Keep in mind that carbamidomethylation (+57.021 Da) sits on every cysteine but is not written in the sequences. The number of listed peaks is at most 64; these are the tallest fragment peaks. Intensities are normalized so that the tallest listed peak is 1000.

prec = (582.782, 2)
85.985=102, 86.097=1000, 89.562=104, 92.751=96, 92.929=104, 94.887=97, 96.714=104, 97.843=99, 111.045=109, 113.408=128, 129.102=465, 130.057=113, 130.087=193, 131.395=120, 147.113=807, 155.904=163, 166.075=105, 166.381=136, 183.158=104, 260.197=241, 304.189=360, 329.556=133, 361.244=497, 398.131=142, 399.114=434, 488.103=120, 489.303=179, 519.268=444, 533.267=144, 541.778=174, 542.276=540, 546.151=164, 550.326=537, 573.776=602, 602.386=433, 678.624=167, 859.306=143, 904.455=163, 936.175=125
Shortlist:
1) QGDDM[Oxidation]LQTLK	near certain, 99%
Modified residues: oxidation on M5; Elemental formula: C47H81N13O19S; Backbone bonds with an ion: 5 of 9; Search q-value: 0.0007; Protein: Trigger factor (tig, Q55511); Residues: 350-359
Assignments: 147.113 = y1 +K, 260.197 = y2 +L, 361.244 = y3 +T, 489.303 = y4 +Q, 602.386 = y5 +L, 129.102 = y1-18, 130.087 = y1-17, 398.131 = b4-18, 399.114 = b4-17, 546.151 = b5-17, 573.776 = precursor-18(2+), 86.097 = Imm-L/I

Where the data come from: Derived from Synechocystis sp. PCC 6803 substr. GT-I. Digested with trypsin. Data were collected with HCD fragmentation on Q Exactive HF.